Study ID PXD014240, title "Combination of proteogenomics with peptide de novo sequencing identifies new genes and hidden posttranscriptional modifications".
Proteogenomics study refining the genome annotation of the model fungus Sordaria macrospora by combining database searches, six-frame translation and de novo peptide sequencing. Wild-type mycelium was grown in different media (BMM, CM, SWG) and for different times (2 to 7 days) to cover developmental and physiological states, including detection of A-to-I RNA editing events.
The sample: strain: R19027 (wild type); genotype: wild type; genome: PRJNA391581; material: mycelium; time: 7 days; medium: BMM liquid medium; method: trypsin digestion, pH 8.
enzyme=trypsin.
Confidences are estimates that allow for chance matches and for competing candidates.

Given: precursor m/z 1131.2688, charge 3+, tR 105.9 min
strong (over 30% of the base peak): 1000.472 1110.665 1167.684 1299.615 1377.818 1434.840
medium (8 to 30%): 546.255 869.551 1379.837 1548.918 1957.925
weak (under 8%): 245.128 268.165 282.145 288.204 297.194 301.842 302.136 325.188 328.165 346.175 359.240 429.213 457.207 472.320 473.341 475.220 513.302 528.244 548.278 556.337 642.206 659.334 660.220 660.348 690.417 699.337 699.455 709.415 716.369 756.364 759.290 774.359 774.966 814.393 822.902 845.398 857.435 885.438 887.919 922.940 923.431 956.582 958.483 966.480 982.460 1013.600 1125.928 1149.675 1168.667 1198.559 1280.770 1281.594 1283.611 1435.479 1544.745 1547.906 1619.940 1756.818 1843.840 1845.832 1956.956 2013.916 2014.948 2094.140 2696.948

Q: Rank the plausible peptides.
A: KLVGDGEWDPTTPFTEAIGPLGPGSGINILALR
Match confidence: almost certain

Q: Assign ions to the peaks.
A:
mz,ion
288.204,y2
359.240,y3
472.320,y4
699.455,y6
869.551,y8
956.582,y9
1013.600,y10
1110.665,y11
1167.684,y12
1280.770,y13
1377.818,y14
1434.840,y15
1547.906,y16
513.302,b5
885.438,b8
1000.472,b9
1198.559,b11
1299.615,b12
822.902,b15++
922.940,b17++
1957.925,b18
2014.948,b19
1149.675,y12-H2O
709.415,y15-NH3++
982.460,b9-H2O
1281.594,b12-H2O
814.393,b15-NH3++
1756.818,b16-NH3
245.128,internal PF
268.165,internal IGP
302.136,internal TEA
325.188,internal GPLG
328.165,internal TPF-H2O
346.175,internal TPF
475.220,internal PFTE
546.255,internal PFTEA
659.334,internal PFTEAI

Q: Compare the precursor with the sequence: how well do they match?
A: The theoretical m/z is 1131.2681, which gives an error of +0.7 ppm.

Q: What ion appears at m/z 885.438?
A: At m/z 885.438 the ion is b8, which denotes the first 8 residues (KLVGDGEW), charge 1+.

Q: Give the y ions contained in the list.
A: y2, y3, y4, y6, y8, y9, y10, y11, y12, y13, y14, y15 and y16.

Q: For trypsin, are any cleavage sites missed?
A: Missed cleavages: 1; C-terminal to K1.